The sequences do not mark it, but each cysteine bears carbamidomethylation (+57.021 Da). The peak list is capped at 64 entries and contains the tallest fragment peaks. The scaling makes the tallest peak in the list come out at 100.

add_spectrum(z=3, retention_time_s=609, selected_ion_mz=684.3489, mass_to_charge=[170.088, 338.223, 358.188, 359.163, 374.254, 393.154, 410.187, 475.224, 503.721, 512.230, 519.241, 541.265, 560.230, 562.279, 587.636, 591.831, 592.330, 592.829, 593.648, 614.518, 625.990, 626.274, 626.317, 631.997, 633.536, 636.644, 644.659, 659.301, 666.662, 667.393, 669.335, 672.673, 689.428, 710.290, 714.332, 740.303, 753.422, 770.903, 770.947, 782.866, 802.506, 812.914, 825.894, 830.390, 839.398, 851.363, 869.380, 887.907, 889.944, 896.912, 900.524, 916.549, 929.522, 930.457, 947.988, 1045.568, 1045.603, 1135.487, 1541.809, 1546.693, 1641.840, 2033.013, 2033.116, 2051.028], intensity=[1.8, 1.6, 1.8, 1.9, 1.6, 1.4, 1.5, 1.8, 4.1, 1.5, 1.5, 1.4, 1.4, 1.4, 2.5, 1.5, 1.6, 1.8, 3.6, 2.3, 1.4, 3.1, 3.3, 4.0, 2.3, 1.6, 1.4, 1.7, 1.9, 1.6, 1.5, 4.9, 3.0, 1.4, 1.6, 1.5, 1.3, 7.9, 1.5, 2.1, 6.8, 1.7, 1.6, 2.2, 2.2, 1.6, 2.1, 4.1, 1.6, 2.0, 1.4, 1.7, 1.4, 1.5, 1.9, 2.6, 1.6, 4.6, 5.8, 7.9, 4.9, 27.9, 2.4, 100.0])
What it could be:
* SANHTPSSSHENLTTINLK, 0.99
Chemical formula: C85H139N27O32; Monoisotopic mass: 2050.0079 Da; Intensity explained: 60%; Backbone bonds with an ion: 10 of 18; Measured neutral mass: 2050.025 Da
Peak labels:
y6: 689.43
y7: 802.51
y8: 916.55
y9: 1045.60
y10++: 591.83
y14++: 770.90
y15: 1641.84
y16++: 889.94
b9: 869.38
b10++: 503.72
b11: 1135.49
b15++: 782.87
b16++: 839.40
y15-NH3++: 812.91
b4-NH3: 393.15
b9-H2O: 851.36
b15-H2O: 1546.69
b16-H2O++: 830.39
b17-NH3++: 887.91
precursor: 2051.03
y10++ iso1: 592.33
y10++ iso2: 592.83

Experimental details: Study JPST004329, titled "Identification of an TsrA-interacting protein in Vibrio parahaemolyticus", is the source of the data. Recorded for this sample: organism: Vibrio parahaemolyticus; strain: RIMD2210633. The sample was digested using trypsin.